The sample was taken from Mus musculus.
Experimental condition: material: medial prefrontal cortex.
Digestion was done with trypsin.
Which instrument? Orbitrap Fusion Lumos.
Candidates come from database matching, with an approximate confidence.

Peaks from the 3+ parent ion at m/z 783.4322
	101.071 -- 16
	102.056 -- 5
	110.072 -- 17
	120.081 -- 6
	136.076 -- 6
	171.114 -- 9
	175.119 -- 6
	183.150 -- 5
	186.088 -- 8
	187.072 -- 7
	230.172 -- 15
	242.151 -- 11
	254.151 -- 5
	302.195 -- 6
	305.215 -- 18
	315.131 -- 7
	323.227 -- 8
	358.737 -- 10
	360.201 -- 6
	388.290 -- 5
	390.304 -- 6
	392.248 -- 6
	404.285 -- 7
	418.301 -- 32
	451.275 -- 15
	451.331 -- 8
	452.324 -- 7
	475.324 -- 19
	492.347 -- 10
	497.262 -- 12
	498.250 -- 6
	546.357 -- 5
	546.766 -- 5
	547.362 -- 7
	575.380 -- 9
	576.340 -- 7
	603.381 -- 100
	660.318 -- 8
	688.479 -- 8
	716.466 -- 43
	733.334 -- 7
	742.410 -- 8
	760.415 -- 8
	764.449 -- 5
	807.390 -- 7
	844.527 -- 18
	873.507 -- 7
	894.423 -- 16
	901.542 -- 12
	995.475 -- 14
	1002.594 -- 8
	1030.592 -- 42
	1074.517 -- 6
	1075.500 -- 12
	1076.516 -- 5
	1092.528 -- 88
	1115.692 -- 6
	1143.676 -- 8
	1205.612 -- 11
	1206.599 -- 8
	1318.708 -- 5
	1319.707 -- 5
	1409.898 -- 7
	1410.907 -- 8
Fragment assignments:
- y(1) +R, 175.119
- y(3) +QG, 360.201
- y(4) +H, 497.262
- y(5) +Y, 660.318
- y(6) +F, 807.390
- y(7) +S, 894.423
- y(8) +T, 995.475
- y(9) +P, 1092.528
- y(9)^2+, 546.766
- y(10) +I, 1205.612
- y(11) +I, 1318.708
- b(1) +[+304.2071]-I, 418.301
- b(2) +G, 475.324
- b(3) +Q, 603.381
- b(4) +L, 716.466
- b(5) +Q, 844.527
- b(6) +G, 901.542
- b(7) +E, 1030.592
- b(8) +I, 1143.676
- y(9)-18, 1074.517
- y(9)-17, 1075.500
- a(1), 390.304
- a(3), 575.380
- a(7), 1002.594
- int GQ, 186.088
- int GE, 187.072
- int QL, 242.151
- int QGE, 315.131
- int PTSFYH, 733.334
- imm Q, 101.071
- imm E, 102.056
- imm H, 110.072
- imm F, 120.081
- imm Y, 136.076
- tag ion, 305.215
- y(11) 13C, 1319.707
Proposed peptide: [+304.2071]-IGQLQGEIIPTSFYHQGR
Certainty: secure
Modified residues: a TMTpro tag on the N-terminus
Chemical formula: C100[13C]7H167N27[15N]2O30
Error: +5.9 ppm
Share of listed intensity explained: 74%
Backbone bonds with an ion: 16 of 17
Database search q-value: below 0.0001
Protein's organism: Mus musculus
Stretches of unproven order: Q16-G17